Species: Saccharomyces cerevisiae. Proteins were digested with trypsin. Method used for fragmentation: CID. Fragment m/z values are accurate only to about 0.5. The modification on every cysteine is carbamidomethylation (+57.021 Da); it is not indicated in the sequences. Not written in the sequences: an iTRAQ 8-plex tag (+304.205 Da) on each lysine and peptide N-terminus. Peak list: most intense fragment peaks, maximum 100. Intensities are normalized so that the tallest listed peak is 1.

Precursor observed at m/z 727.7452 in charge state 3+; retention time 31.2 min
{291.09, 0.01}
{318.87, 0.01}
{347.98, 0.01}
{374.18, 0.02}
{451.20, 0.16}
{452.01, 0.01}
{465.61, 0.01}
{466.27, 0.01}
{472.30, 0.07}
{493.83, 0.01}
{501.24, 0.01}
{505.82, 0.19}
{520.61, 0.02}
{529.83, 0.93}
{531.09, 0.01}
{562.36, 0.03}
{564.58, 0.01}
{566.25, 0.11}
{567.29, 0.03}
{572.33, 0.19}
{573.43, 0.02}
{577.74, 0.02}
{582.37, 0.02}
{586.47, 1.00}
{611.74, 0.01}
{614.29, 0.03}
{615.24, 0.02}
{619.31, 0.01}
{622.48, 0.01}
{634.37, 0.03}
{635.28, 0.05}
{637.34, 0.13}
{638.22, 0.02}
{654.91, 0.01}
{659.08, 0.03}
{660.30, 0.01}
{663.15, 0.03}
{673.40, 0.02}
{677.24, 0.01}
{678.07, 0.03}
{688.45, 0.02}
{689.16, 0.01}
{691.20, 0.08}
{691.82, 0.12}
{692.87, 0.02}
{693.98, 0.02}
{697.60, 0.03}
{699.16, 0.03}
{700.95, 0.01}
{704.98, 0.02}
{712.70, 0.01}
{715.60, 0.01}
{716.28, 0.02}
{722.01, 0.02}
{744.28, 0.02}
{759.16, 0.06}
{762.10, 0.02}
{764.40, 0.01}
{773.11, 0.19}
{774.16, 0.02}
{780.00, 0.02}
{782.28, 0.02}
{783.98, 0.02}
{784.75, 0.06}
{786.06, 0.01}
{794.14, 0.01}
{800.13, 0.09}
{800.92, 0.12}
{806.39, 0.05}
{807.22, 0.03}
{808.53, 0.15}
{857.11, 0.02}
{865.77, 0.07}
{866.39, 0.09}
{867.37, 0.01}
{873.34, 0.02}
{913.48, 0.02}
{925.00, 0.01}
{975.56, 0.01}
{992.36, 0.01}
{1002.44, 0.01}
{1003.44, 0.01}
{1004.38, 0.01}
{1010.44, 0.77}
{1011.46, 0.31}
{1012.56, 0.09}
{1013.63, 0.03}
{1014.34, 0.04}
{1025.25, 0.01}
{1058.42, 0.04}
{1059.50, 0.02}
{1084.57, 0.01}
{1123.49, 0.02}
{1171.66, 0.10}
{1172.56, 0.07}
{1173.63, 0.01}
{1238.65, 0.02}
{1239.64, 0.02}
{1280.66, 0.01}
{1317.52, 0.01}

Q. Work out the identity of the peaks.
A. [(451.20, "y1 +K"), (566.25, "y2 +D"), (637.34, "y3 +A"), (913.48, "y5 +LY"), (1010.44, "y6 +P"), (505.82, "y6^2+"), (562.36, "y7^2+ +I"), (688.45, "y9^2+ +HD"), (806.39, "b5"), (472.30, "b6^2+ +H"), (1058.42, "b7 +D"), (529.83, "b7^2+"), (1171.66, "b8 +I"), (586.47, "b8^2+"), (691.82, "b10^2+ +PL"), (773.11, "b11^2+ +Y"), (808.53, "b12^2+ +A"), (866.39, "b13^2+ +D"), (374.18, "a1"), (800.13, "y4 or b12-NH3^2+"), (452.01, "y1 isotope"), (567.29, "y2 isotope"), (638.22, "y3 isotope"), (807.22, "b5 isotope"), (1011.46, "y6 isotope"), (1059.50, "b7 isotope"), (1172.56, "b8 isotope")]

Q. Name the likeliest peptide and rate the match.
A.
1. PVSAFHDIPLYADK | secure